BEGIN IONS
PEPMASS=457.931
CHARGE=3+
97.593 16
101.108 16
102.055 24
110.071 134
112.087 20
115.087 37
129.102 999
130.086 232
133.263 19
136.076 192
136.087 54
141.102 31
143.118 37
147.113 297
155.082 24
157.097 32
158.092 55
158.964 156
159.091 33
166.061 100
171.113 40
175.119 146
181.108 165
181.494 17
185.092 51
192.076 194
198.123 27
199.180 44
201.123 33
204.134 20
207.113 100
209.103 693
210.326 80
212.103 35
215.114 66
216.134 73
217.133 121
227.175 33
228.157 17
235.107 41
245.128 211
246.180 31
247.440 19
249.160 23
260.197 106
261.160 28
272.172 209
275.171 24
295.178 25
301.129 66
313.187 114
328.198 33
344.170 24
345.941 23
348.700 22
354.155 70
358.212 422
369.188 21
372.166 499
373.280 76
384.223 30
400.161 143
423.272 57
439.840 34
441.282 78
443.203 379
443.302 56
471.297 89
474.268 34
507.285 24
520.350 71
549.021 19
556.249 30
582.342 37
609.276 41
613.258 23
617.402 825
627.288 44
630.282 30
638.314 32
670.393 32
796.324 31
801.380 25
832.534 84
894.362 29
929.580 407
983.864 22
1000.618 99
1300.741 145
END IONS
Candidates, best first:
#1 AHYAPSKPFLIK [99%]
Matched intensity: 76%
Bonds covered: 11 of 11
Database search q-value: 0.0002
Precursor neutral mass: 1370.771 Da
Marked peaks: K immonium (101.108); H immonium (110.071); y1-H2O (129.102); y1-NH3 (130.086); Y immonium (136.076); y1 (147.113); int PS-CO (157.097); a2 (181.108); int PS (185.092); int SK-H2O (198.123); int LI-CO (199.180); int YA-CO (207.113); b2 (209.103); int SK (216.134); int PF-CO (217.133); int LI (227.175); int YA (235.107); int PF (245.128); y2 (260.197); int FL (261.160); int PSK-H2O (295.178); int HY (301.129); int PSK (313.187); a3 (344.170); b3-H2O (354.155); int PFL (358.212); b7-H2O 2+ (369.188); b3 (372.166); y3 (373.280); int APSK (384.223); b4 (443.203); int PFLI (471.297); y4 (520.350); y10 2+ (582.342); b6-H2O (609.276); y5 (617.402); b6 (627.288); int PSKPFL (670.393); y7 (832.534); y8 (929.580); y9 (1000.618); y11 (1300.741)

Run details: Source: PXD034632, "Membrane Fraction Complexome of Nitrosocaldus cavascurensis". Sample source (organism): Candidatus Nitrosocaldus cavascurensis. Peptides were generated by digestion with trypsin. The instrument in this experiment was Q Exactive HF. Multiply charged fragments may be listed at their singly charged m/z, since the data were charge-deconvoluted.